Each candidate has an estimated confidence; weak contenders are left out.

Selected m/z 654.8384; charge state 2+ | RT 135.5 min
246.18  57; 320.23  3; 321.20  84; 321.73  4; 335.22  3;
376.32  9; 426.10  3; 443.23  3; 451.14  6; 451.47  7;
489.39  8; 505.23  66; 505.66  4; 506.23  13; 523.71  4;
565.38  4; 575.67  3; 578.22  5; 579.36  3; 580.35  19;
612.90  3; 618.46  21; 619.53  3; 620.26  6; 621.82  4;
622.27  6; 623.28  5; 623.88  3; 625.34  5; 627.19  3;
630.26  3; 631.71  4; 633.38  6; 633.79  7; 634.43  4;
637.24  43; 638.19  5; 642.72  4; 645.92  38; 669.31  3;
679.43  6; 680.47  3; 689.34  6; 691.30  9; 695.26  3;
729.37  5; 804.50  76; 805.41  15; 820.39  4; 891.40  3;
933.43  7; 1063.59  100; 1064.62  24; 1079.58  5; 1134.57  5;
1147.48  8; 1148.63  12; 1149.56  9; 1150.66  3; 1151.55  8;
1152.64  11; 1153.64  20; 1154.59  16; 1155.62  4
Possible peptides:
1. [TMTpro]-ALEADSGDAR | 0.99
Modified residues: a TMTpro tag on the N-terminus | Chemical formula: C47[13C]7H90N14[15N]2O21 | Share of listed intensity explained: 54% | Backbone bonds with an ion: 8 of 9 | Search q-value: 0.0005 | Protein's organism: Homo sapiens
Peaks accounted for: 1063.59 = b8, 804.50 = b5, 505.23 = y5, 246.18 = y2, 645.92 = p-18^2+, 1064.62 = b8 iso1, 618.46 = b3, 805.41 = b5 iso1, 691.30 = y7, 376.32 = b1, 489.39 = b2, 933.43 = y9, 689.34 = b4, 620.26 = y6, 1134.57 = b9, 820.39 = y8, 619.53 = b3 iso1, 891.40 = b6

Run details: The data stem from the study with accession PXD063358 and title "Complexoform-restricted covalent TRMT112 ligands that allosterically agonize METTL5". Biological source: Homo sapiens. The sample: strain: Ramos; material: cells; extract: streptavidin enrichment of probe-labelled proteins (protein-directed ABPP); method: TMT multiplex, MS3, Orbitrap; multiplexed conditions: DMSO or competitors FWG-1A, FWG-1B, FWG-2A, FWG-2B (50 µM, 3 h) followed by alkyne probes FWG-3A, FWG-3B, FWG-4A, FWG-4B (10 µM, 1 h); fraction: 02. The digest was prepared with trypsin. Frag. method: CID. Fragments were measured at unit resolution, so match them within 0.5 m/z.